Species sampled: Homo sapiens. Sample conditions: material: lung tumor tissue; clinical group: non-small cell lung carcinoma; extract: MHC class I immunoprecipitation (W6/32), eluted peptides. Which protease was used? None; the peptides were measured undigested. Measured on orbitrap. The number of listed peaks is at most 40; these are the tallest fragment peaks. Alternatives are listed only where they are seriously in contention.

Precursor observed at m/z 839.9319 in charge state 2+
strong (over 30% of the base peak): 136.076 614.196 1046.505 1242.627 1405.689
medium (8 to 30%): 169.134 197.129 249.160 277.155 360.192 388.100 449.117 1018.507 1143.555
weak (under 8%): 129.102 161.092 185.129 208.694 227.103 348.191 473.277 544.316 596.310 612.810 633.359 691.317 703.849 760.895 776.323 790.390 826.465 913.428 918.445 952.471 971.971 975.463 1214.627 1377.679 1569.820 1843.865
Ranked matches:
1. GNYAERVGAGAPVYLAA [0.99]
Modifications: none; Elemental formula: C75H115N21O23; Mass error: +1.1 ppm; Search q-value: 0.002; Order taken from the database: G1-R6, G8-A9
Peak annotations: imm. Y at 136.076, y2 at 161.092, int. PV-CO at 169.134, int. LA at 185.129, int. PV at 197.129, int. YL-CO at 249.160, int. YL at 277.155, int. YLA at 348.191, int. PVY at 360.192, int. PVYL at 473.277, int. PVYLA at 544.316, b13-H2O(2+) at 612.810, y6 at 633.359, b6 at 691.317, b7 at 790.390, b9 at 918.445, b10 at 975.463, a11 at 1018.507, b11 at 1046.505, b12 at 1143.555, a13 at 1214.627, b13 at 1242.627, b14 at 1405.689